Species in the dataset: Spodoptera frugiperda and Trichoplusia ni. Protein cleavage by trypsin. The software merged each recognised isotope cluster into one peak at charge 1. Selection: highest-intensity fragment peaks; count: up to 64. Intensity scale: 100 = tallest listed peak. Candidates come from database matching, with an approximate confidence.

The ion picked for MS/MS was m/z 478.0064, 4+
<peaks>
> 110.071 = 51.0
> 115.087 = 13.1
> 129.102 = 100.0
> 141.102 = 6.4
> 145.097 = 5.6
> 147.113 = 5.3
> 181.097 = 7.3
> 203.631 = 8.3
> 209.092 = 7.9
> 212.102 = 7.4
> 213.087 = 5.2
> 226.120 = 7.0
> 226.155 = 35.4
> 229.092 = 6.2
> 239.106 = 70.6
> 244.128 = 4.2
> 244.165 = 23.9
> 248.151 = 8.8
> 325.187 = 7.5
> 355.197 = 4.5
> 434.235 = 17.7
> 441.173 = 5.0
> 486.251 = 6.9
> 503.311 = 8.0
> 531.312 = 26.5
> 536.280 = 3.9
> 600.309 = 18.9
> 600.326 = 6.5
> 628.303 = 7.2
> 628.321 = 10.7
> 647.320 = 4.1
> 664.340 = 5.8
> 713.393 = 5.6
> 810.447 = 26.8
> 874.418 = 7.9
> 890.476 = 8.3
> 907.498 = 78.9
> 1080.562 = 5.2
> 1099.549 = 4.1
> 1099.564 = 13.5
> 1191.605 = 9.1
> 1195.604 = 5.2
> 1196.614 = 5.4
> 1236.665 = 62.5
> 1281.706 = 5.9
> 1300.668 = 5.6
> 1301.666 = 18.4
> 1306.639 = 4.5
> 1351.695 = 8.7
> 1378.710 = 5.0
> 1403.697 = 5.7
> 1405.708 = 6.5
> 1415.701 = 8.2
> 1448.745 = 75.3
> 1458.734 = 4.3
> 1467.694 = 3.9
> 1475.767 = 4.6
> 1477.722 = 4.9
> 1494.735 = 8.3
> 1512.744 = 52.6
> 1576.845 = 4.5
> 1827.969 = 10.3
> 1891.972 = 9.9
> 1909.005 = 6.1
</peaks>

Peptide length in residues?
Residue count: 17.

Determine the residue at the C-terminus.
It is lysine (K).

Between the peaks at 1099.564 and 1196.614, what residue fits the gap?
A residue mass of 97.053, that of proline (P), matches the observed gap of 97.050.

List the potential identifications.
HKPAPNNDKPPLNNQPK
Est. probability: 99%

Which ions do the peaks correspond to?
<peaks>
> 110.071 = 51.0 immonium H
> 115.087 = 13.1 unassigned
> 129.102 = 100.0 y1-H2O+
> 141.102 = 6.4 unassigned
> 145.097 = 5.6 unassigned
> 147.113 = 5.3 y1+
> 181.097 = 7.3 unassigned
> 203.631 = 8.3 unassigned
> 209.092 = 7.9 unassigned
> 212.102 = 7.4 unassigned
> 213.087 = 5.2 unassigned
> 226.120 = 7.0 unassigned
> 226.155 = 35.4 y2-H2O+
> 229.092 = 6.2 unassigned
> 239.106 = 70.6 unassigned
> 244.128 = 4.2 unassigned
> 244.165 = 23.9 y2+
> 248.151 = 8.8 b2-H2O+
> 325.187 = 7.5 internal PLN
> 355.197 = 4.5 y3-NH3+
> 434.235 = 17.7 unassigned
> 441.173 = 5.0 internal PNND
> 486.251 = 6.9 unassigned
> 503.311 = 8.0 unassigned
> 531.312 = 26.5 unassigned
> 536.280 = 3.9 internal PPLNN
> 600.309 = 18.9 y5+
> 600.326 = 6.5 unassigned
> 628.303 = 7.2 unassigned
> 628.321 = 10.7 b6-NH3+
> 647.320 = 4.1 unassigned
> 664.340 = 5.8 internal PPLNNQ
> 713.393 = 5.6 y6+
> 810.447 = 26.8 y7+
> 874.418 = 7.9 b8+
> 890.476 = 8.3 y8-NH3+
> 907.498 = 78.9 y8+
> 1080.562 = 5.2 unassigned
> 1099.549 = 4.1 unassigned
> 1099.564 = 13.5 b10+
> 1191.605 = 9.1 unassigned
> 1195.604 = 5.2 unassigned
> 1196.614 = 5.4 b11+
> 1236.665 = 62.5 unassigned
> 1281.706 = 5.9 unassigned
> 1300.668 = 5.6 unassigned
> 1301.666 = 18.4 unassigned
> 1306.639 = 4.5 unassigned
> 1351.695 = 8.7 unassigned
> 1378.710 = 5.0 y12+
> 1403.697 = 5.7 unassigned
> 1405.708 = 6.5 unassigned
> 1415.701 = 8.2 unassigned
> 1448.745 = 75.3 unassigned
> 1458.734 = 4.3 y13-NH3+
> 1467.694 = 3.9 unassigned
> 1475.767 = 4.6 y13+
> 1477.722 = 4.9 unassigned
> 1494.735 = 8.3 unassigned
> 1512.744 = 52.6 unassigned
> 1576.845 = 4.5 unassigned
> 1827.969 = 10.3 unassigned
> 1891.972 = 9.9 unassigned
> 1909.005 = 6.1 precursor+
</peaks>

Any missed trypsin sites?
No, none.

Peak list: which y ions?
y1, y2, y5, y6, y7, y8, y12 and y13.

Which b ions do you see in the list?
b8, b10 and b11.

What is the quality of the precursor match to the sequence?
Theoretical m/z 478.0064; mass error -0.1 ppm.